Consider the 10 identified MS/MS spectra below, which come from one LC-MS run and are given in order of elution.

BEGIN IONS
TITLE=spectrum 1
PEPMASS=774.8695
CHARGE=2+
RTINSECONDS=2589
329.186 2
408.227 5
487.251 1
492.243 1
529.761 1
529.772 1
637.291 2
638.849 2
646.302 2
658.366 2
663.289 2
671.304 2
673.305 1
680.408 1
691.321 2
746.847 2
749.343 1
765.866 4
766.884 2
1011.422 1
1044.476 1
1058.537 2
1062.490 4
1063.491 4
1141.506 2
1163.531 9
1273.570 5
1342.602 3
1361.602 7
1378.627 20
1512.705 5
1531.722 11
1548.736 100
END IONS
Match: GLSQTSDDSHLNFK
Match confidence: strong
Intensity explained: 80% | Backbone bonds with an ion: 6 of 13
Labelled peaks:
* 408.227 = y3
* 487.251 = b5
* 637.291 = y11-H2O 2+
* 646.302 = y11 2+
* 658.366 = y5
* 671.304 = b7-H2O
* 765.866 = p-H2O 2+
* 1044.476 = y9-H2O
* 1062.490 = y9
* 1063.491 = y9 isotope
* 1141.506 = b11
* 1163.531 = y10
* 1273.570 = y11-H2O
* 1361.602 = y12-NH3
* 1378.627 = y12
* 1548.736 = p

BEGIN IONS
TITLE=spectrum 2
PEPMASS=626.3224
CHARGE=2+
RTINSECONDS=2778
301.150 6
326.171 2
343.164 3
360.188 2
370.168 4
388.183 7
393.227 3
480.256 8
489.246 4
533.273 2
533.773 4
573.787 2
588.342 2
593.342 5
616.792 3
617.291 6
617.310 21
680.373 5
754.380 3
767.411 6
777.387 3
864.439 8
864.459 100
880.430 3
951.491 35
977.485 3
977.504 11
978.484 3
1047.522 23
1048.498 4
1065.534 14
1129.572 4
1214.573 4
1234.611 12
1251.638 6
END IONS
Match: SVNSPSSISFAR
Match confidence: very strong
Intensity explained: 77% | Backbone bonds with an ion: 8 of 11 | From protein: Uncharacterized protein (A0A6M4B9K2)
Labelled peaks:
* 301.150 = b3
* 360.188 = a4
* 370.168 = b4-H2O
* 388.183 = b4
* 393.227 = y3
* 480.256 = y4
* 533.273 = y10 2+
* 593.342 = y5
* 617.310 = p-H2O 2+
* 680.373 = y6
* 754.380 = b8-H2O
* 767.411 = y7
* 864.459 = y8
* 951.491 = y9
* 1047.522 = y10-H2O
* 1048.498 = y10-NH3
* 1065.534 = y10
* 1251.638 = p

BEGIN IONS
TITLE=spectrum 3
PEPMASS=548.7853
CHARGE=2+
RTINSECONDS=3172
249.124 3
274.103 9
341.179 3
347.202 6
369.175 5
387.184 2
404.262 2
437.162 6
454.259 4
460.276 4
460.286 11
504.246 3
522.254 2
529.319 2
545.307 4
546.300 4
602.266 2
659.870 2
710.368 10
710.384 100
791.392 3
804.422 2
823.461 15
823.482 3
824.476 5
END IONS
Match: GDTLYSIATR
Match confidence: strong
Intensity explained: 70% | Backbone bonds with an ion: 4 of 9
Labelled peaks:
* 274.103 = b3
* 347.202 = y3
* 369.175 = b4-H2O
* 387.184 = b4
* 460.286 = y4
* 529.319 = y5-H2O
* 710.384 = y6
* 823.461 = y7

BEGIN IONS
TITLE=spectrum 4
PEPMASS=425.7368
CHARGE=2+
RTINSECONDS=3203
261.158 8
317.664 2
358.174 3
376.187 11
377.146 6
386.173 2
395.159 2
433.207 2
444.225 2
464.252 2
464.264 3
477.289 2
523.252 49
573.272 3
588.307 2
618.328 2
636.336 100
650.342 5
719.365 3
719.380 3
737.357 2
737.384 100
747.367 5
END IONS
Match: ITLFDGGK
Match confidence: very strong
Intensity explained: 89% | Backbone bonds with an ion: 5 of 7
Labelled peaks:
* 261.158 = y3
* 358.174 = y4-H2O
* 376.187 = y4
* 377.146 = int FDGG
* 433.207 = int LFDG
* 523.252 = y5
* 618.328 = y6-H2O
* 636.336 = y6
* 737.384 = y7

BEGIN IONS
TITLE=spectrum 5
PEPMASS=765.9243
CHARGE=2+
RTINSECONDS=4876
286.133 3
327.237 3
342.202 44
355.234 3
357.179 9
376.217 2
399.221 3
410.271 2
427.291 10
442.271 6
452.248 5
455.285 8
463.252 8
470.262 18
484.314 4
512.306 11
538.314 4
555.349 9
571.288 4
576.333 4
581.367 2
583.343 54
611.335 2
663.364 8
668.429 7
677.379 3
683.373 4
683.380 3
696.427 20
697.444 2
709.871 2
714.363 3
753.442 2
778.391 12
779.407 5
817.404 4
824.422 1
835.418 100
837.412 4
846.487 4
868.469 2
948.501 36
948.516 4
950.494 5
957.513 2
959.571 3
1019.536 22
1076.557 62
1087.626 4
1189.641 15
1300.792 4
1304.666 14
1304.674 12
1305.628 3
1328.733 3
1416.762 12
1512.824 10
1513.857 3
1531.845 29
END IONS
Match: VADIIALGDRFGQR
Match confidence: strong
Intensity explained: 53% | Backbone bonds with an ion: 6 of 13
Labelled peaks:
* 342.202 = int DII
* 355.234 = int IALG
* 399.221 = b4
* 484.314 = a5
* 512.306 = b5
* 555.349 = a6
* 583.343 = b6
* 663.364 = y5
* 668.429 = a7
* 696.427 = b7
* 753.442 = b8
* 778.391 = y6
* 817.404 = y7-H2O
* 835.418 = y7
* 868.469 = b9
* 948.501 = y8
* 1019.536 = y9

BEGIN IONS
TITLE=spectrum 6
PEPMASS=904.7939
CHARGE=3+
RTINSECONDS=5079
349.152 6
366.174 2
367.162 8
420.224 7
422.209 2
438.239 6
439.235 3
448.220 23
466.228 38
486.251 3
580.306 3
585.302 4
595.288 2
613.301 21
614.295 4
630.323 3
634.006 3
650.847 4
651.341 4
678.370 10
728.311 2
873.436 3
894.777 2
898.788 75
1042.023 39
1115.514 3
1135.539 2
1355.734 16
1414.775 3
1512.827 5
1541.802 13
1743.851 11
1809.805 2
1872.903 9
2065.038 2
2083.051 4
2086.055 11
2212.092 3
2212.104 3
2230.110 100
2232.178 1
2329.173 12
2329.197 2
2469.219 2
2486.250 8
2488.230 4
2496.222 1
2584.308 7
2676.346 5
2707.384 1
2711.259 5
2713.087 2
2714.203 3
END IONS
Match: QPGTVFPLESDGEPVHDFASLGLTAK
Match confidence: strong
Intensity explained: 73% | Backbone bonds with an ion: 9 of 25
Labelled peaks:
* 366.174 = b4-H2O
* 367.162 = b4-NH3
* 466.228 = b5-NH3
* 580.306 = y11 2+
* 613.301 = b6-NH3
* 630.323 = b6
* 678.370 = y13 2+
* 898.788 = p-H2O 3+
* 1042.023 = y20 2+
* 1355.734 = y13
* 1541.802 = y15
* 1743.851 = y17
* 1872.903 = y18
* 2065.038 = y20-H2O
* 2083.051 = y20
* 2212.092 = y21-H2O
* 2230.110 = y21
* 2329.173 = y22
* 2469.219 = y24-H2O
* 2584.308 = y25

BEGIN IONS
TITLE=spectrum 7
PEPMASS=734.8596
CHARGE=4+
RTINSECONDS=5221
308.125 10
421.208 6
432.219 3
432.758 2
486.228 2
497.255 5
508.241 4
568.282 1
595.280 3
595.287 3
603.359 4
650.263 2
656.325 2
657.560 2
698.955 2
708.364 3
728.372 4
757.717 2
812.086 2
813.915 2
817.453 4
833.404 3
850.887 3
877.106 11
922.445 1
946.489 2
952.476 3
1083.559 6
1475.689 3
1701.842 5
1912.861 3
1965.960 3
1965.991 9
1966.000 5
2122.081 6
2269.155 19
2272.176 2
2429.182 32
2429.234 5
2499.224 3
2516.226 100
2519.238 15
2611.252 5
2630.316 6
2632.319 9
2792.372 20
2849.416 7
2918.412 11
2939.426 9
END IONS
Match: SGYLSC(+57.02)FRPGWDGLGSIHEVDLPAFR
Match confidence: strong
Intensity explained: 67% | Backbone bonds with an ion: 12 of 25 | From protein: Uncharacterized protein (A0A6M4B9T0)
Labelled peaks:
* 308.125 = b3
* 421.208 = b4
* 486.228 = b8 2+
* 508.241 = b5
* 603.359 = y5
* 650.263 = b6-H2O
* 817.453 = y7
* 877.106 = y23 3+
* 946.489 = y8
* 1083.559 = y9
* 1965.991 = y18
* 2122.081 = y19
* 2269.155 = y20
* 2429.182 = y21
* 2499.224 = y22-NH3
* 2516.226 = y22
* 2611.252 = y23-H2O
* 2792.372 = y24
* 2849.416 = y25

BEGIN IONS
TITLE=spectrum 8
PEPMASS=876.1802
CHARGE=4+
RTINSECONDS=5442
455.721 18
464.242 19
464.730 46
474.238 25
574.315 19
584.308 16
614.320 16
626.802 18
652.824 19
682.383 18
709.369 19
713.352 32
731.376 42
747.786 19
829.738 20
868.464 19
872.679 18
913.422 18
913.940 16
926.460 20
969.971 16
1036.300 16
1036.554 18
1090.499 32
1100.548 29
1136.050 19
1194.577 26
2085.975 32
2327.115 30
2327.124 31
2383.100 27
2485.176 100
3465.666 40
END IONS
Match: QQVDLFNTATGGAIM(+15.99)LQSAAHQGDFSDVAFFAK
Match confidence: strong
Intensity explained: 39% | Backbone bonds with an ion: 8 of 32 | From protein: Major capsid protein (S3_011, A0A3S8G5Y1)
Labelled peaks:
* 584.308 = b5
* 682.383 = y6
* 713.352 = b6-H2O
* 731.376 = b6
* 913.422 = y17 2+
* 969.971 = y18 2+
* 1100.548 = b10-H2O
* 2085.975 = y19
* 2327.115 = y22
* 2485.176 = y24

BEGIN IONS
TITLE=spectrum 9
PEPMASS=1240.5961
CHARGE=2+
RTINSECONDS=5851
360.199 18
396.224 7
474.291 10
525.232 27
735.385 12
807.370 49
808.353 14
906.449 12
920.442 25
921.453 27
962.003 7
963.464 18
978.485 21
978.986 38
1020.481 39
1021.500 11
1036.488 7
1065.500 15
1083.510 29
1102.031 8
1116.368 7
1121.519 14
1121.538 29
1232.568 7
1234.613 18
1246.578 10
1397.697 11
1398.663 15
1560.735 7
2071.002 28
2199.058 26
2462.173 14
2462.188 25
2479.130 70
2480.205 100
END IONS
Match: (-17.03)-QGLGADPNALYYITGGGNDFLQGR
Match confidence: very strong
Intensity explained: 73% | Backbone bonds with an ion: 13 of 23
Labelled peaks:
* 360.199 = y3
* 396.224 = int PNAL
* 525.232 = b6
* 735.385 = y6
* 807.370 = b9
* 906.449 = y8
* 920.442 = b10
* 921.453 = y17-NH3 2+
* 963.464 = y9
* 978.485 = y18 2+
* 978.986 = y18 2+ isotope
* 1020.481 = y10
* 1065.500 = b11-H2O
* 1083.510 = b11
* 1121.538 = y11
* 1234.613 = y12
* 1246.578 = b12
* 1397.697 = y13
* 1560.735 = y14
* 2071.002 = y19
* 2199.058 = y21
* 2480.205 = p

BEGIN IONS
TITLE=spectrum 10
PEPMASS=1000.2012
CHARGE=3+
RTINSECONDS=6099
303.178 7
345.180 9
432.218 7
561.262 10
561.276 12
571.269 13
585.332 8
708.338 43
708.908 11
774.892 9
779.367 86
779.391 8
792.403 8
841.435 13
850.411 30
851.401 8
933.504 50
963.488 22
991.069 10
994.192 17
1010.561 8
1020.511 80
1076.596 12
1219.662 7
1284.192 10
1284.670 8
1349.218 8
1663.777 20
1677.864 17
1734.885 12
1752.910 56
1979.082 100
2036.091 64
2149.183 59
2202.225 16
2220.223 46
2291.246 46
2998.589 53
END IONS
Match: ALADEALKGDPAEVTTLGLLGIAAFEEQR
Match confidence: strong
Intensity explained: 86% | Backbone bonds with an ion: 12 of 28
Labelled peaks:
* 303.178 = y2
* 432.218 = y3
* 561.262 = y4
* 571.269 = b6
* 708.338 = y5
* 708.908 = y13 2+
* 779.367 = y6
* 850.411 = y7
* 933.504 = b19 2+
* 963.488 = y8
* 994.192 = p-H2O 3+
* 1020.511 = y9
* 1219.662 = b25 2+
* 1284.192 = b26 2+
* 1677.864 = b17-H2O
* 1734.885 = b18-H2O
* 1752.910 = b18
* 1979.082 = b20
* 2036.091 = b21
* 2149.183 = b22
* 2202.225 = b23-H2O
* 2220.223 = b23
* 2291.246 = b24
* 2998.589 = p

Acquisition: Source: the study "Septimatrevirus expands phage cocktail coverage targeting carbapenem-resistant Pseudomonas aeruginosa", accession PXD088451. The protease used was trypsin. These spectra were measured on timsTOF HT.